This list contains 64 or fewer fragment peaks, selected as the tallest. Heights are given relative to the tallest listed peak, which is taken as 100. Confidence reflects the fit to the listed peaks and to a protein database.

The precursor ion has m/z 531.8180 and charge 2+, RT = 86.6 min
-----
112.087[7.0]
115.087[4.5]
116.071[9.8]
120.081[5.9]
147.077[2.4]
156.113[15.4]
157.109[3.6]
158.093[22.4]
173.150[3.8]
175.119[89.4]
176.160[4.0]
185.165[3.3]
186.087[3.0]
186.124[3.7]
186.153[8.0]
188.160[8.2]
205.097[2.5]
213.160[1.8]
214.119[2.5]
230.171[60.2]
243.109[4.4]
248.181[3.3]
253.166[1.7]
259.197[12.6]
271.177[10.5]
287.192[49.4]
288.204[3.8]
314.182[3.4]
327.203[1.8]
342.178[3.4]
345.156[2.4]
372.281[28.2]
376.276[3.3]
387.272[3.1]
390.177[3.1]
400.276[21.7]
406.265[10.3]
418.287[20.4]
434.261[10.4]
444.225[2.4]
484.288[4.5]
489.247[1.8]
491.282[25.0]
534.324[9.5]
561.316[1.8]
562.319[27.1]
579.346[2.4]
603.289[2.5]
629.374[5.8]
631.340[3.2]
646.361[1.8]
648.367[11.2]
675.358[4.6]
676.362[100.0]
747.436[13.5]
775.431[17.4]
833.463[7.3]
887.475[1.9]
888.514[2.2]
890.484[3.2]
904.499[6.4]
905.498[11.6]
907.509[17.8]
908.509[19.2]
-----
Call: [TMT6plex]-GFGANVLR
Assignment confidence: 99%
Chemical formula: C45[13C]4H80N13[15N]O12; Mass error: +2.8 ppm; Explained intensity: 70%; Cleavages seen: 7 of 7; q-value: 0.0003; Precursor neutral mass: 1061.621 Da; Stretches of unproven order: none
Assigned peaks: R-17 immonium at 112.087, F immonium at 120.081, y1-18 at 157.109, y1-17 at 158.093, y1 at 175.119, int. VL-28 at 185.165, int. AN at 186.087, int. NV-28 at 186.124, int. FG at 205.097, int. VL at 213.160, int. NV at 214.119, tag ion at 230.171, int. GAN at 243.109, a1 at 259.197, y2-17 at 271.177, b1 at 287.192, y2 at 288.204, int. NVL at 327.203, int. GANV at 342.178, y3 at 387.272, int. FGAN at 390.177, a2 at 406.265, b2 at 434.261, y4-17 at 484.288, b3 at 491.282, a4 at 534.324, b4 at 562.319, y6 at 629.374, a5 at 648.367, b5 at 676.362, a6 at 747.436, b6 at 775.431, b7 at 888.514

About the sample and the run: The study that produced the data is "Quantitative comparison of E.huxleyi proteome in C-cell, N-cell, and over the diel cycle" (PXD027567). organism=Emiliania huxleyi. For digestion, trypsin was used. Acquisition: HCD on Q Exactive HF.